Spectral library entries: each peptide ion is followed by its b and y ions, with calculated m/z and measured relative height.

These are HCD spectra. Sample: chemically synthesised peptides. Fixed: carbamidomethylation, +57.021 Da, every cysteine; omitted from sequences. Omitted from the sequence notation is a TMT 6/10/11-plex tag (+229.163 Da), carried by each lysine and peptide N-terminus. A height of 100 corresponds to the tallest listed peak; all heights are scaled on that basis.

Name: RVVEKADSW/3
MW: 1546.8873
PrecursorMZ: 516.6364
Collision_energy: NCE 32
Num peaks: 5
205.097 60 y(1)
292.129 40 y(2)
357.229 20 b(4) 2+
628.890 100 b(7) 2+
672.406 40 b(8) 2+

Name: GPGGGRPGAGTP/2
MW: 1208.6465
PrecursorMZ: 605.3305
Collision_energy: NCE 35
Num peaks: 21
116.071 69 y(1)
217.118 16 y(2)
274.140 2 y(3)
287.192 100 b(1)
356.209 58 b(6) 2+
384.244 4 b(2)
402.198 3 y(5)
433.246 6 b(8) 2+
441.266 10 b(3)
462.238 4 y(11) 2+
468.764 9 b(9) 2+
497.275 27 b(10) 2+
498.287 11 b(4)
499.251 34 y(6)
547.799 99 b(11) 2+
555.309 12 b(5)
711.410 20 b(6)
769.395 6 y(9)
826.417 14 y(10)
923.469 56 y(11)
1094.590 3 b(11)

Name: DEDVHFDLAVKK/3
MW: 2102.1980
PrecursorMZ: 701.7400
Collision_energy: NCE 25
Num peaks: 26
345.197 7 b(1)
376.276 14 y(1)
413.201 5 b(5) 2+
416.805 8 y(3) 2+
452.323 8 y(4) 2+
474.240 4 b(2)
508.865 100 y(5) 2+
544.248 13 b(7) 2+
566.379 5 y(6) 2+
589.267 42 b(3)
600.790 15 b(8) 2+
636.309 16 b(9) 2+
639.913 15 y(7) 2+
685.843 5 b(10) 2+
688.335 8 b(4)
708.442 13 y(8) 2+
733.534 9 y(2)
757.977 53 y(9) 2+
815.490 10 y(10) 2+
825.394 5 b(5)
832.602 8 y(3)
864.472 15 b(11) 2+
880.011 9 y(11) 2+
903.639 6 y(4)
1087.489 49 b(7)
1278.819 4 y(7)

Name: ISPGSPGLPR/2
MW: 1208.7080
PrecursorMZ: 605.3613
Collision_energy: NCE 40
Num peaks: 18
175.119 40 y(1)
270.169 1 y(5) 2+
272.172 55 y(2)
343.254 100 b(1)
385.256 5 y(3)
390.722 3 y(8) 2+
430.286 83 b(2)
434.238 1 y(9) 2+
442.277 4 y(4)
539.330 38 y(5)
584.361 22 b(4)
626.362 8 y(6)
671.393 60 b(5)
683.383 13 y(7)
780.436 71 y(8)
825.467 60 b(7)
867.468 83 y(9)
938.551 19 b(8)

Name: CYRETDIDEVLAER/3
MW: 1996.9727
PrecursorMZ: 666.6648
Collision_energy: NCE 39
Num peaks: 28
175.119 96 y(1)
304.162 7 y(2)
355.186 15 b(3) 2+
375.199 16 y(3)
390.201 21 b(1)
419.708 7 b(4) 2+
470.231 6 b(5) 2+
488.283 25 y(4)
527.745 100 b(6) 2+
553.264 12 b(2)
584.287 6 b(7) 2+
587.351 26 y(5)
641.800 87 b(8) 2+
706.322 84 b(9) 2+
716.394 44 y(6)
755.856 33 b(10) 2+
804.897 2 y(13) 2+
812.398 12 b(11) 2+
831.421 26 y(7)
847.917 4 b(12) 2+
912.438 6 b(13) 2+
944.505 24 y(8)
1054.483 3 b(6)
1059.532 6 y(9)
1160.579 4 y(10)
1282.594 2 b(8)
1289.622 2 y(11)
1411.636 3 b(9)

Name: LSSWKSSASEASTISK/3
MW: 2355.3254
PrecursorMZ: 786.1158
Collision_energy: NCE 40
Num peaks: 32
343.254 63 b(1)
376.276 100 y(1)
430.286 25 b(2)
463.308 88 y(2)
517.318 30 b(3)
530.831 17 b(5) 2+
574.347 14 b(6) 2+
576.392 32 y(3)
605.330 3 y(10) 2+
617.863 27 b(7) 2+
653.382 28 b(8) 2+
677.440 23 y(4)
696.898 30 b(9) 2+
703.398 22 b(4)
761.419 58 b(10) 2+
764.472 44 y(5)
796.938 31 b(11) 2+
827.475 10 y(12) 2+
835.509 36 y(6)
840.454 30 b(12) 2+
890.978 15 b(13) 2+
920.514 10 y(13) 2+
964.030 6 y(14) 2+
964.551 24 y(7)
1007.547 28 y(15) 2+
1051.583 26 y(8)
1060.656 8 b(5)
1122.620 15 y(9)
1209.652 16 y(10)
1234.720 6 b(7)
1296.684 24 y(11)
1305.757 5 b(8)

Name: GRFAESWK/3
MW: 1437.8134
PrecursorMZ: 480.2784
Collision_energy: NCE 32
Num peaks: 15
222.150 38 b(2) 2+
281.681 17 y(2) 2+
295.684 8 b(3) 2+
325.197 4 y(3) 2+
331.203 8 b(4) 2+
376.276 100 y(1)
395.724 46 b(5) 2+
425.237 17 y(5) 2+
439.240 17 b(6) 2+
562.355 58 y(2)
649.387 83 y(3)
778.430 21 y(4)
790.441 4 b(5)
849.467 12 y(5)
1063.552 4 b(7)

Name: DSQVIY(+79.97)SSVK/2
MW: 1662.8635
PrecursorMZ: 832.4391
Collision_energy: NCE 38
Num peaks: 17
345.197 68 b(1)
376.276 100 y(1)
432.229 32 b(2)
475.344 23 y(2)
560.288 84 b(3)
562.376 22 y(3)
649.408 33 y(4)
659.356 72 b(4)
772.440 44 b(5)
892.438 22 y(5)
1005.522 21 y(6)
1015.470 13 b(6)
1102.502 4 b(7)
1104.590 12 y(7)
1189.534 2 b(8)
1288.602 3 b(9)
1319.681 8 y(9)